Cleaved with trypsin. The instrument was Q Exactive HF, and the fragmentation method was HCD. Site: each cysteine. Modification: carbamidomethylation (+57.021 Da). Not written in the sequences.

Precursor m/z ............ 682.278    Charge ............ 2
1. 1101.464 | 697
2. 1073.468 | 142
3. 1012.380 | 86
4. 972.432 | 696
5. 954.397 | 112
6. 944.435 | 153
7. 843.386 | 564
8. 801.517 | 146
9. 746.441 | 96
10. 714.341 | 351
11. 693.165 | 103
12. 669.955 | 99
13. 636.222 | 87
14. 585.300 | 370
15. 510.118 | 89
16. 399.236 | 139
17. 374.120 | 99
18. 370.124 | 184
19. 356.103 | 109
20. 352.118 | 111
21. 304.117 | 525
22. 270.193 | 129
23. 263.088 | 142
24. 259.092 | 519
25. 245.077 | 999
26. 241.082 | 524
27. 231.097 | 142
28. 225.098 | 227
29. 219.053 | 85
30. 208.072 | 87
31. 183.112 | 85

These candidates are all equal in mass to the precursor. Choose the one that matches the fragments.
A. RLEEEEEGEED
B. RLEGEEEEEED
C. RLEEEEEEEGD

Selected: B, RLEGEEEEEED.

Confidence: 0.99
Peak assignments:
245.077	y2-H2O
1101.464	b9
972.432	b8
843.386	b7
241.082	internal EE-H2O
259.092	internal EE
585.300	b5
714.341	b6
944.435	a8
231.097	internal EE-CO
263.088	y2
399.236	b3
270.193	b2
374.120	y3-H2O